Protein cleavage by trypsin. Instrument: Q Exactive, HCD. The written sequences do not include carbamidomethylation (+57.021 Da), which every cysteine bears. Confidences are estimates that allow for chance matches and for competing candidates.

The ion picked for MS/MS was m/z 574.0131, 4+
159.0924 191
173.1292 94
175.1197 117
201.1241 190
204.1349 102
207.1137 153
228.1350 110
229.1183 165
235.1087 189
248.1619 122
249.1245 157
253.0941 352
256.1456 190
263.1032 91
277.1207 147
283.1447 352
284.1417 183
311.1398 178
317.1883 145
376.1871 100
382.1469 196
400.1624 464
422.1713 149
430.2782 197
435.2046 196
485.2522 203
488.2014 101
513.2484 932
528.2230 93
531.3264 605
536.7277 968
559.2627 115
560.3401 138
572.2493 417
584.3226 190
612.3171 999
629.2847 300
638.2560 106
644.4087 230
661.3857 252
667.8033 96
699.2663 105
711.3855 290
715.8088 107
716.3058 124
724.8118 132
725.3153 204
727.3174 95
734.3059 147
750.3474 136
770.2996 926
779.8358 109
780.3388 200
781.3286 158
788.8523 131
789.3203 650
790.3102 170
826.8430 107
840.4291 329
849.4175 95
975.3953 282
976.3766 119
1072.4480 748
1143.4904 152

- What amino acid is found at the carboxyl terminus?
  It is lysine (K).

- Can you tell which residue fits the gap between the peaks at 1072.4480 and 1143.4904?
  The separation is 71.0424, consistent with alanine (A) at residue mass 71.0371.

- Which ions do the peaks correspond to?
  159.0924: immonium W, 201.1241: internal VE-28, 207.1137: internal YA-28, 229.1183: internal VE, 235.1087: internal YA, 249.1245: internal EF-28, 253.0941: b2, 256.1456: internal PW-28, 263.1032: internal DF, 277.1207: internal EF, 283.1447: internal FY-28, 284.1417: internal PW, 311.1398: internal FY, 376.1871: internal DFI, 400.1624: b3, 435.2046: y3, 485.2522: b8-18(2+), 488.2014: y7(2+), 513.2484: b4, 528.2230: y12(3+), 536.7277: y8(2+), 572.2493: y9(2+), 584.3226: a5, 612.3171: b5, 629.2847: y5, 638.2560: internal PWCGH, 711.3855: b6, 727.3174: y11(2+), 789.3203: y6, 840.4291: b7, 975.3953: y7, 1072.4480: y8, 1143.4904: y9

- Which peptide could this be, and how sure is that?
  HDFIVVEFYAPWCGHCQK [high]